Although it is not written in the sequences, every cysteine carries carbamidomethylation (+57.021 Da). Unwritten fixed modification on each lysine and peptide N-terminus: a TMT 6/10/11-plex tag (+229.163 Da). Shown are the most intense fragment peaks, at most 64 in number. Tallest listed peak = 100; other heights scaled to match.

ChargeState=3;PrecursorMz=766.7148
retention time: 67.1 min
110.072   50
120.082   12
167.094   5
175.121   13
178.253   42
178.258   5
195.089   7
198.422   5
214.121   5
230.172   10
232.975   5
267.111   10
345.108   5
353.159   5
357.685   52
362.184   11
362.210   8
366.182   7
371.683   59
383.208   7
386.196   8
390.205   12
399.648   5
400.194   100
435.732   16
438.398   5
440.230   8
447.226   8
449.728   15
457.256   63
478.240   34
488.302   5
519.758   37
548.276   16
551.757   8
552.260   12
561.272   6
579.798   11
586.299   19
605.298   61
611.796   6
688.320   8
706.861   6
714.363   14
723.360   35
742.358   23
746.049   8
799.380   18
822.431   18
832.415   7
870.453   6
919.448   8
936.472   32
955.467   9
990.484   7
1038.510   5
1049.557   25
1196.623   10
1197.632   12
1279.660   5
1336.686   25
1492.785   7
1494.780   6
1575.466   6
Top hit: CGTGHGVGM(+15.99)FLNVHEGPQR
Estimated confidence: very high, 99%
Also possible: -
Mods: oxidation on M9; Calculated monoisotopic mass: 2297.0996 Da; Mass error: +10.0 ppm; Intensity explained: 74%; Backbone bonds with an ion: 16 of 18; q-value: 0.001; Protein's organism: Desulfitobacterium hafniense; Order not fixed by the main ion series: G16-Q18
Annotation:
mz,ion
400.194,b6^2
457.256,y4
605.298,b4
371.683,b5^2
110.072,imm(H)
723.360,y6
478.240,b8^2
936.472,y8
1049.557,y9
1336.686,y12-CH4SO
742.358,b5
586.299,y5
799.380,b6
822.431,y7
548.276,b3
449.728,b7^2
714.363,a5
175.121,y1
1197.632,y10 13C
120.082,imm(F)
390.205,b1
362.184,y6^2
230.172,cleaved tag
1196.623,y10
267.111,internal HE
955.467,b8
447.226,b2
440.230,y4-NH3
919.448,y8-NH3
551.757,b9^2
362.210,a1
366.182,internal VHE
383.208,y3-NH3
1492.785,y14-CH4SO
195.089,internal GH
1279.660,y11-CH4SO
1038.510,b9-CH4SO
214.121,internal NV
353.159,internal GTGH
167.094,internal GH-CO

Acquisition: In terms of species, the sample is from Desulfitobacterium hafniense DCB-2. Sample details: strain: DCB-2; material: cells; extract: OFF-Gel peptide fraction; fraction: 10. Protease for the digest: trypsin. These are HCD spectra acquired on Orbitrap Fusion Lumos.